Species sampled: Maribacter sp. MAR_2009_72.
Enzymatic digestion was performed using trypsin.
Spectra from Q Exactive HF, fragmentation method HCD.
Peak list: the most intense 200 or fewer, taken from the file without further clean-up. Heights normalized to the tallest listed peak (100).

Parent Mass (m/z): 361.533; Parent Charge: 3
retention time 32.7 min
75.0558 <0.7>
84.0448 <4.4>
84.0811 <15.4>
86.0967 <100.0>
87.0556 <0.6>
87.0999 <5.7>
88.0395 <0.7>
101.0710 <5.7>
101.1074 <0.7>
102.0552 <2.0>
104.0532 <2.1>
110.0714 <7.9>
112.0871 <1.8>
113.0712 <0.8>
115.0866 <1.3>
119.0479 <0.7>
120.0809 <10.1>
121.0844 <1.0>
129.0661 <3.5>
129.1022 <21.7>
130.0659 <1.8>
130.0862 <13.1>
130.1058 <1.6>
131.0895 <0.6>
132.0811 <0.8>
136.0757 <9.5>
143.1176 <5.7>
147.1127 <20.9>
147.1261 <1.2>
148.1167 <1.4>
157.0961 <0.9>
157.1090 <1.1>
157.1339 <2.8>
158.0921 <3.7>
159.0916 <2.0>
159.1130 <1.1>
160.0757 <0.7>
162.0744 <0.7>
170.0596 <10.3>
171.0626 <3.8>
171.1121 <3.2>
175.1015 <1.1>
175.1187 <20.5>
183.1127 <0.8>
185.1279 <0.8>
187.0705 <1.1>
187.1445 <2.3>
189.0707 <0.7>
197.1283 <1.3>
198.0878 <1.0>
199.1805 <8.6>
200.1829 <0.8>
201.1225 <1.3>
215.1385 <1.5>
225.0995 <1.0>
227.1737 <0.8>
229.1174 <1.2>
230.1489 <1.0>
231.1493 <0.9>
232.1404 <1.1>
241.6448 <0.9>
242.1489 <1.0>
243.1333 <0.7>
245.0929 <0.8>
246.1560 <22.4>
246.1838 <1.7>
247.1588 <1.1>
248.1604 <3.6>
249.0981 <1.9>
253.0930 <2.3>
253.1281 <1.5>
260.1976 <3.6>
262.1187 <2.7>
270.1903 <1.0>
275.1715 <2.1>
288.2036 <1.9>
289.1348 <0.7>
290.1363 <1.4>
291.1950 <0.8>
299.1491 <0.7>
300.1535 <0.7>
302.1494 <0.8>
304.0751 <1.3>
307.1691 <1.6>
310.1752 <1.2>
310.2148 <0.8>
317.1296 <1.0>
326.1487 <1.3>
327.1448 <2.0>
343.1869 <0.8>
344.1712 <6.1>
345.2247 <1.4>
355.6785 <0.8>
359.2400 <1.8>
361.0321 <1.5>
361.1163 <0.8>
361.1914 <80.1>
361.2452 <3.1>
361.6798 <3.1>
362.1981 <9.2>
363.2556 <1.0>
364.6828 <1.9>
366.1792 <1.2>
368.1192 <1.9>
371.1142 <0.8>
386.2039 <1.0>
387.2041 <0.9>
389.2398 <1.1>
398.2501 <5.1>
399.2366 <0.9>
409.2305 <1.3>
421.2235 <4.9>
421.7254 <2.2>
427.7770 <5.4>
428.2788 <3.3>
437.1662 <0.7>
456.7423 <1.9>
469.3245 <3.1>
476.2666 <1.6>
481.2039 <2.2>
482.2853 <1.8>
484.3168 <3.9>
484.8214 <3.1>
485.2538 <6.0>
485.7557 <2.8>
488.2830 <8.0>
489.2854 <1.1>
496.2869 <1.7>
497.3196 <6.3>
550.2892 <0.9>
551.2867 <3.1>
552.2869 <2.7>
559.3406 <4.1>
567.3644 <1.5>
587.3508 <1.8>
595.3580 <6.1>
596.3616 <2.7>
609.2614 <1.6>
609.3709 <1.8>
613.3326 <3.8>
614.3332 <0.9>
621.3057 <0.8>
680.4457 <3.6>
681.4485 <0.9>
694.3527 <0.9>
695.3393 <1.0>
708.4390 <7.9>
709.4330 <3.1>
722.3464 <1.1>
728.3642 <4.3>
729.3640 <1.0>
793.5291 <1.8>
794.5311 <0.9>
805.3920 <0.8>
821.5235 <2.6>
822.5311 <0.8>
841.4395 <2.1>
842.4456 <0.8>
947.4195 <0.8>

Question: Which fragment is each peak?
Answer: imm(K-NH3) 84.0811, imm(L/I) 86.0967, imm(L/I) M+1 87.0999, imm(D) 88.0395, imm(K) 101.1074, imm(H) 110.0714, y1-H2O+ 129.1022, y1-NH3+ 130.0862, y1-H2O+ M+1 130.1058, y1-NH3+ M+1 131.0895, a2+ 143.1176, y1+ 147.1127, y1+ M+1 148.1167, b2+ 171.1121, y2-H2O+ 230.1489, b3+ 242.1489, y2+ 248.1604, int. ALD 300.1535, y5++ 307.1691, y6-H2O++ 355.6785, y6++ 364.6828, int. LDH 366.1792, int. DHD 368.1192, y7++ 421.2235, y7++ M+1 421.7254, y8++ 456.7423, y4+ 476.2666, int. LDHD 481.2039, y9++ 485.2538, y9++ M+1 485.7557, y5+ 613.3326, y5+ M+1 614.3332, a7+ 694.3527, b7+ 722.3464, y6+ 728.3642, y6+ M+1 729.3640, y7+ 841.4395, y7+ M+1 842.4456

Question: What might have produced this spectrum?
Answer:
* LGALDHDLTK, 0.99
Probably mixed in: RLQVVEAIR, 3+, precursor 361.89. Ions: y1+ 175.1187, b2+ 270.1903, y2+ 288.2036, y3+ 359.2400, b3+ 398.2501, y4+ 488.2830, b4+ 497.3196, y5+ 587.3508